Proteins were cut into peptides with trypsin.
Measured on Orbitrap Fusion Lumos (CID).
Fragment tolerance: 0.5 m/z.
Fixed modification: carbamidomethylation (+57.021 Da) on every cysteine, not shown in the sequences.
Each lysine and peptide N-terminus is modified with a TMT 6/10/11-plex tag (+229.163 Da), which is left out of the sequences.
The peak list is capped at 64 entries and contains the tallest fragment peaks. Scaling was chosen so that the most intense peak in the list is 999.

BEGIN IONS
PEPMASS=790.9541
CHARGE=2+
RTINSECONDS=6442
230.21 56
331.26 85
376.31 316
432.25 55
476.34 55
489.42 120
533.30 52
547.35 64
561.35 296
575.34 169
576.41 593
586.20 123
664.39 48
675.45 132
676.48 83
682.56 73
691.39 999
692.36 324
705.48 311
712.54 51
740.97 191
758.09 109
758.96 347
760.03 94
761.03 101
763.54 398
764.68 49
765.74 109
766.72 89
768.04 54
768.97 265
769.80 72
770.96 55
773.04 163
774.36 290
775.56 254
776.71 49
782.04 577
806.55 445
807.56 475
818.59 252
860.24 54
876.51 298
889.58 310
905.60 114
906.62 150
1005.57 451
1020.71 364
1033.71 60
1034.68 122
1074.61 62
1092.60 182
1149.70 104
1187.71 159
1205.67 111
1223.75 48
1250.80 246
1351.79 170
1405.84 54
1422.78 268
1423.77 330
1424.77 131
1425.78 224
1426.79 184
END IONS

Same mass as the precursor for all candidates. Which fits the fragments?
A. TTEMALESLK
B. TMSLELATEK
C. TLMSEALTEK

Option A: TTEMALESLK.

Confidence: 99%
Identified fragments: 576.41: y3; 782.04: precursor-18^2+; 1005.57: b7; 763.54: b5; 1020.71: y7; 376.31: y1; 705.48: y4; 889.58: y6; 876.51: b6; 561.35: b3; 818.59: y5; 1250.80: y9; 1092.60: b8; 575.34: y8^2+; 1187.71: b9-18; 489.42: y2; 1205.67: b9; 1149.70: y8; 331.26: b1; 1074.61: b8-18; 432.25: b2; 533.30: a3; 764.68: b5 M+1; 664.39: a4